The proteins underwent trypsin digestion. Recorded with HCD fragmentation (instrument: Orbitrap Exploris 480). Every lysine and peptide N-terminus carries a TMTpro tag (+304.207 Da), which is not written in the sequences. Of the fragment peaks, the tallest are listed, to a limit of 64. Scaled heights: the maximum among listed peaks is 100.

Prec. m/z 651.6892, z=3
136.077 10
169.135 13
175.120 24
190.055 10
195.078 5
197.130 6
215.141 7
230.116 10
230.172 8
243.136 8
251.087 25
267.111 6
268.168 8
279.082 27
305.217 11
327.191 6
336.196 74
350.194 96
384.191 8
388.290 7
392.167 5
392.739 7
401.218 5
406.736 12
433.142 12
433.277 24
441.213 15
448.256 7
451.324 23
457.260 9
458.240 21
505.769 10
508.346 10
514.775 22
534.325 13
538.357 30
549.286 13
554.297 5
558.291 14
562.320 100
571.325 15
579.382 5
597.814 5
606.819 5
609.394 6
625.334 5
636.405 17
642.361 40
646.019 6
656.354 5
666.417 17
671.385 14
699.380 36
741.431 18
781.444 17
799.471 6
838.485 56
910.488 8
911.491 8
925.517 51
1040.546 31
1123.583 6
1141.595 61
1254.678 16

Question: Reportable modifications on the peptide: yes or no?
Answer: Nope.

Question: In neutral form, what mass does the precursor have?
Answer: The expression (m/z − 1.00728) × 3 evaluates to 1952.046 Da.

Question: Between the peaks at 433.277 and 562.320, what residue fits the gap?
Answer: That is a gap of 129.043, so it matches glutamate (E) (residue mass 129.043).

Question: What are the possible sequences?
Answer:
- QEHLTDSPVALGPER (confidence 0.99)

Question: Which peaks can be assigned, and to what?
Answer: b2 = 562.32; b3 2+ = 350.19; y11 = 1141.60; y8 = 838.49; y9 = 925.52; y6 = 642.36; b3 = 699.38; y10 = 1040.55; y1 = 175.12; b1 = 433.28; b6 2+ = 514.78; y4 = 458.24; y7 = 741.43; y12 = 1254.68; y4-NH3 = 441.21; y5 = 571.33; a3 = 671.39; b7 2+ = 558.29; a2 = 534.33; internal-PV-CO = 169.14; b7-H2O 2+ = 549.29; b4 2+ = 406.74; tag ion = 305.22; b6-H2O 2+ = 505.77; b5 2+ = 457.26; y3-NH3 = 384.19; internal-PVA = 268.17; b5-H2O 2+ = 448.26; internal-LT = 215.14; y11-H2O = 1123.58; internal-PV = 197.13; internal-EH = 267.11; parent-NH3 3+ = 646.02; y5-NH3 = 554.30; b8-H2O 2+ = 597.81; y3 = 401.22; b9 2+ = 656.35; y6-NH3 = 625.33; b8 2+ = 606.82

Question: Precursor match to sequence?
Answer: Calc. m/z 651.6835, error +8.7 ppm.

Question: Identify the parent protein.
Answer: DENN domain-containing protein 5B (Dennd5b, A2RSQ0), residues 816 to 830.